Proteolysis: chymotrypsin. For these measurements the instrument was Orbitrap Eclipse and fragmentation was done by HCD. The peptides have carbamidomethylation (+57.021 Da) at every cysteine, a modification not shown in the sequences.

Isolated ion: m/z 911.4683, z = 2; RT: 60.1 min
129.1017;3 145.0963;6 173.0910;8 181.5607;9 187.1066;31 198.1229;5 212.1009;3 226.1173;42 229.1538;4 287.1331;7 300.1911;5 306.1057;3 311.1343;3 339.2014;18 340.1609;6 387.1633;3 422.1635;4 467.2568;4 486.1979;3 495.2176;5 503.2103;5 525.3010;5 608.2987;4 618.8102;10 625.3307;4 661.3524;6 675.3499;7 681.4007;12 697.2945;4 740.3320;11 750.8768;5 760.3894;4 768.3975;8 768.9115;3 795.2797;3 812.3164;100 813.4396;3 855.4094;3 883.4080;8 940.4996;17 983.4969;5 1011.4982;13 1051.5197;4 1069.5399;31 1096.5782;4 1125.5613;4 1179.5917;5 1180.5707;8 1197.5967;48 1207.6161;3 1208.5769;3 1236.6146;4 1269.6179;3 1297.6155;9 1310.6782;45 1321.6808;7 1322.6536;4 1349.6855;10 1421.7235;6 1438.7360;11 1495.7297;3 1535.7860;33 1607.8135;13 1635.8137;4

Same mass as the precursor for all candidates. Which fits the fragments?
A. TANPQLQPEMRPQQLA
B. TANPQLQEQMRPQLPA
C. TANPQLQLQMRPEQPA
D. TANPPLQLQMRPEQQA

The answer is B, TANPQLQEQMRPQLPA.

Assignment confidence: 0.99
Ion assignments: a2 at 145.0963, b2 at 173.0910, y2 at 187.1066, int PQ-CO at 198.1229, int NP at 212.1009, int PQ at 226.1173, b3 at 287.1331, y3 at 300.1911, int PQL at 339.2014, int NPQ at 340.1609, int PQLQ at 467.2568, b5-NH3 at 495.2176, y5 at 525.3010, b6-NH3 at 608.2987, b6 at 625.3307, y6 at 681.4007, y13^2 at 768.3975, y8 at 940.4996, y9-H2O at 1051.5197, y9 at 1069.5399, y10-H2O at 1179.5917, y10-NH3 at 1180.5707, y10 at 1197.5967, b11 at 1297.6155, y11 at 1310.6782, y12-NH3 at 1421.7235, y12 at 1438.7360, y13 at 1535.7860, a14 at 1607.8135, b14 at 1635.8137